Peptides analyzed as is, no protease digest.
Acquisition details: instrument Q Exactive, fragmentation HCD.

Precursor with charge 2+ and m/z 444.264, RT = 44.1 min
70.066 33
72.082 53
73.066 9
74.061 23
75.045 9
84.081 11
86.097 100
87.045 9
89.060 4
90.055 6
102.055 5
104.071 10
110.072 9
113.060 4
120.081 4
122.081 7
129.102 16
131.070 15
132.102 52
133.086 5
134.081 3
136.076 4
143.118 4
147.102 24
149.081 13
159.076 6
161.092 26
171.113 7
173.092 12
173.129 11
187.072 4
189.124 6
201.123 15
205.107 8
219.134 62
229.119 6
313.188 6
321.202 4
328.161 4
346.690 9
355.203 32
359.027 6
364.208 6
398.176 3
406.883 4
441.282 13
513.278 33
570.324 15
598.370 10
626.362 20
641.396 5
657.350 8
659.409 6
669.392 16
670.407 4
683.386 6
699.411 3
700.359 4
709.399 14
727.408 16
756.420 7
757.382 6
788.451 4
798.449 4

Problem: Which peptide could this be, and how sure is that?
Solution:
1. VEKAAAVSL - 99%

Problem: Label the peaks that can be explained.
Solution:
- 72.082: V immonium
- 84.081: K-NH3 immonium
- 86.097: L/I immonium
- 102.055: E immonium
- 132.102: y1
- 201.123: a2
- 219.134: y2
- 229.119: b2
- 313.188: internal AAAV
- 321.202: y7-H2O++
- 570.324: b6
- 641.396: y7-H2O
- 659.409: y7
- 669.392: b7
- 756.420: b8
- 788.451: y8
Another precursor seems to contribute: RELNITAA/2 at m/z 444.25, with y1 90.055, y2 161.092, b4 513.278, b5 626.362, b6 727.408, b7 798.449